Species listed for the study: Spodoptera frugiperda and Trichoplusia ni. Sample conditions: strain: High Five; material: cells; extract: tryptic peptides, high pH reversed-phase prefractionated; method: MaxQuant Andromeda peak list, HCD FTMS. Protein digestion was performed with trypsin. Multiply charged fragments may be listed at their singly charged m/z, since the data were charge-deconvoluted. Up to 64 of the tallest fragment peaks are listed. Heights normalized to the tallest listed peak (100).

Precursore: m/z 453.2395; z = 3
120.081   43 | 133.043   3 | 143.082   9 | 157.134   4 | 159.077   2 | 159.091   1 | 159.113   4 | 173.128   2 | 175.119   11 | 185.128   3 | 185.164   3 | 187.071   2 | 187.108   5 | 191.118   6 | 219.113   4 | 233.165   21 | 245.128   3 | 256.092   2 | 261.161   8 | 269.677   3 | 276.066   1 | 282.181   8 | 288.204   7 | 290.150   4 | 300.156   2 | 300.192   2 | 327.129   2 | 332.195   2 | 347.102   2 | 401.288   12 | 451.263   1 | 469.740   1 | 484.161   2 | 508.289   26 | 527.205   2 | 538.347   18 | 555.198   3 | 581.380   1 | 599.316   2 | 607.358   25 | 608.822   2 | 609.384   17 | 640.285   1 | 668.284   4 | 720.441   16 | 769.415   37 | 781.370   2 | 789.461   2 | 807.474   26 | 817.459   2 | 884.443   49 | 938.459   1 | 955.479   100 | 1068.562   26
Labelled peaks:
| m/z | ion |
|---|---|
| 175.12 | y1 +R |
| 288.20 | y2 +L |
| 401.29 | y3 +L |
| 538.35 | y4 +H |
| 269.68 | y4 2+ |
| 609.38 | y5 +A |
| 769.42 | y6 +C[Carbamidomethyl] |
| 884.44 | y7 +D |
| 955.48 | y8 +A |
| 1068.56 | y9 +L |
| 143.08 | b2 +AA |
| 290.15 | b3 +F |
| 261.16 | y4-NH3 2+ |
| 938.46 | y8-NH3 |
| 599.32 | y10-H2O 2+ |
| 157.13 | int(LA-CO) |
| 159.08 | int(AD-CO) |
| 185.13 | int(LA) |
| 187.07 | int(AD) |
| 191.12 | int(AF-CO) |
| 219.11 | int(AF) |
| 276.07 | int(DC[Carbamidomethyl]) |
| 300.16 | int(LAD) |
| 332.20 | int(AFL) |
| 347.10 | int(ADC[Carbamidomethyl]) |
| 484.16 | int(DC[Carbamidomethyl]AH) |
| 120.08 | immonium F |
| 133.04 | immonium C(cam) |
Best match: AAFLADC[Carbamidomethyl]AHLLR (very high)
Mass error: -0.4 ppm | Explained intensity: 69% | Cleavages seen: 10 of 11 | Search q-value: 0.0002 | Source protein: Methionine--tRNA ligase, cytoplasmic (LOC113507470, A0A7E5X122) | Organism: Trichoplusia ni | Precursor neutral mass: 1356.697 Da